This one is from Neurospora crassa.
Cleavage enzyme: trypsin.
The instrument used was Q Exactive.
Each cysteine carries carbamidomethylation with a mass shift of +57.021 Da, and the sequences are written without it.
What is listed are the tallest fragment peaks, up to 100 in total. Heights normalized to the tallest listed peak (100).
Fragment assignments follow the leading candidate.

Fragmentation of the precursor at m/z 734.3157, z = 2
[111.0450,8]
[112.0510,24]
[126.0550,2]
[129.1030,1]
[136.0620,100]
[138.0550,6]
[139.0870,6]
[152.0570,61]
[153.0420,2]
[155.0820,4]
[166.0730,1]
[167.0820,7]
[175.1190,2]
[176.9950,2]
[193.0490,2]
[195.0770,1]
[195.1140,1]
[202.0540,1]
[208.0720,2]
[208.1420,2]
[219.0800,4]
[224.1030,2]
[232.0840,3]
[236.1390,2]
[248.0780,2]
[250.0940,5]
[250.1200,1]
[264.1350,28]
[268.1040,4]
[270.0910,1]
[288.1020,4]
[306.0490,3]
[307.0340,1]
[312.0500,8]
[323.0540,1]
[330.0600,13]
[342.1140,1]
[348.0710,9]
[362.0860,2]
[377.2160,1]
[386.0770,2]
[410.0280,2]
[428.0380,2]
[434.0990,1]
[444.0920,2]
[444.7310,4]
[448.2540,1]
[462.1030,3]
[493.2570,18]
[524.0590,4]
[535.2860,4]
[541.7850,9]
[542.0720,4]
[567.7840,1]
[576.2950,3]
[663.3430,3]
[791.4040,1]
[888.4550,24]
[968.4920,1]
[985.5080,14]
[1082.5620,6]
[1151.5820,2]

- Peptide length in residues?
  13 residues.

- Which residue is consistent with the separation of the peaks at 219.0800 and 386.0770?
  Gap 166.9970: serine (S) with phosphorylation, residue mass 166.9984.

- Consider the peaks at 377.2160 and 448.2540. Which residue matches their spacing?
  Delta = 71.0380; match: alanine (A) (residue mass 71.0371).

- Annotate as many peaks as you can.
  y1 +R 175.1190; y3 +TT 377.2160; y4 +A 448.2540; y5 +S 535.2860; y6 +Q 663.3430; y7 +Q 791.4040; y8 +P 888.4550; y8²⁺ 444.7310; y9 +P 985.5080; y9²⁺ 493.2570; y10 +P 1082.5620; y10²⁺ 541.7850; b2 +AM(+15.99) 219.0800; b3 +S(+79.97) 386.0770; y11-H3PO4 1151.5820; y11-H3PO4²⁺ 576.2950; b2-CH4SO 155.0820; b3-H3PO4 288.1020

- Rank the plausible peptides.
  {"AM(+15.99)S(+79.97)PPPQQSATTR": "99%"}

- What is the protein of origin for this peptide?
  F-box/WD-40 domain-containing protein 1 (fwd-1, Q7RWG8), residues 260 to 272.

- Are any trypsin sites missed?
  None were missed.